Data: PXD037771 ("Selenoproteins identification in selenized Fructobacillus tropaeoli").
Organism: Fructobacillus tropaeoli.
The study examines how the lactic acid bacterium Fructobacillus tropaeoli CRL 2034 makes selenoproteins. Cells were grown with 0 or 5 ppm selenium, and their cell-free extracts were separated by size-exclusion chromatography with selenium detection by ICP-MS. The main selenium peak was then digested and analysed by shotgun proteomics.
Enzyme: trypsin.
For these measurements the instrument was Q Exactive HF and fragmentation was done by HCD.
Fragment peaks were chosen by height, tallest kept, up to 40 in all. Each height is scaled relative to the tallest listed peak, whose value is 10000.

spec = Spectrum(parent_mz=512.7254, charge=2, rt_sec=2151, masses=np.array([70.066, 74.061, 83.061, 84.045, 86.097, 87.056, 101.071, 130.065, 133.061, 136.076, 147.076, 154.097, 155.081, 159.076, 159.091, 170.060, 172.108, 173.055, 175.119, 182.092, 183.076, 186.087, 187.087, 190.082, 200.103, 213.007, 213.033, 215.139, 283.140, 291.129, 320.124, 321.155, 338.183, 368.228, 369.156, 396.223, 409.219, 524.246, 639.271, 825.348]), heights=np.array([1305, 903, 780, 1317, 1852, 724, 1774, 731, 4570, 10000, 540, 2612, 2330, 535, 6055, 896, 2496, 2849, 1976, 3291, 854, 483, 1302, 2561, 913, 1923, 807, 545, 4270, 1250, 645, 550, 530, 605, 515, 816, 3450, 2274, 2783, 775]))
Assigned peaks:
  84.045 immonium Q-NH3
  101.071 a1
  136.076 immonium Y
  159.091 immonium W
  172.108 a2
  175.119 y1
  182.092 b2-H2O
  183.076 b2-NH3
  200.103 b2
  321.155 y2-NH3
  338.183 y2
  369.156 b3-NH3
  409.219 y3
  524.246 y4
  639.271 y5
  825.348 y6
Sequence: QAWDDAYR (fairly high, 90%)
Modified residues: none | Formula: C45H61N13O15 | Matched intensity: 52% | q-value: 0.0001 | Precursor neutral mass: 1023.436 Da | Residues whose order the peaks leave open: Q1-A2